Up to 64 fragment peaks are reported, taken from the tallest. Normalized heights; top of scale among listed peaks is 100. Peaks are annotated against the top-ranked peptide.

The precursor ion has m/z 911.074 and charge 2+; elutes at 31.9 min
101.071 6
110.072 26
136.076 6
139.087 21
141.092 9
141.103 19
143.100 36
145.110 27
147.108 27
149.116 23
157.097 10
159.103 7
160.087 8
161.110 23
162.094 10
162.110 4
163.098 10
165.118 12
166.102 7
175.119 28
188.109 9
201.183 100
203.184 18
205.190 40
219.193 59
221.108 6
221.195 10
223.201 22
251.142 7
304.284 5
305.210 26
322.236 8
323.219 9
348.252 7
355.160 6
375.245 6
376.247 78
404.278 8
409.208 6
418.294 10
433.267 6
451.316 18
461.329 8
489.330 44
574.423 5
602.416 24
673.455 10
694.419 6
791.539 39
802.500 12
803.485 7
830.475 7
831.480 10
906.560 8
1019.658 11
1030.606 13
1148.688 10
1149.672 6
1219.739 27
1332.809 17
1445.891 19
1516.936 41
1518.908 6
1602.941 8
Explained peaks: {"y1 +R": 175.119, "y4 +ALK[+304.2054]": 791.539, "y5 +D": 906.560, "y6 +L": 1019.658, "y7 +E": 1148.688, "y8 +A": 1219.739, "y9 +L": 1332.809, "y10 +L": 1445.891, "b1 +[+304.2054]-A": 376.247, "b2 +L": 489.330, "b3 +L": 602.416, "b4 +A": 673.455, "b5 +E": 802.500, "b7 +LD": 1030.606, "a1": 348.252, "a3": 574.423, "intact tag": 305.210}
Proposed sequence: [+304.2054]-ALLAELDALK[+304.2054]R
How sure: high
PTMs: an iTRAQ 8-plex tag on the N-terminus and an iTRAQ 8-plex tag on K10
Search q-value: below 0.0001
Protein: Neuronal intermediate filament family member 2 (A0A3Q1G6P4)
Measured neutral mass: 1820.133 Da

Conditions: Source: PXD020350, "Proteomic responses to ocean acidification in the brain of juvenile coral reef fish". This sample is of Acanthochromis polyacanthus origin. Experimental condition: material: whole brain; time: juvenile, 5 weeks old; extract: protein, tryptic peptides, SCX fractionated; mixed channels: control and elevated CO2 (short-term, long-term, inter-generational) for sensitive and tolerant parental phenotypes. enzyme=trypsin. Which instrument? Q Exactive HF.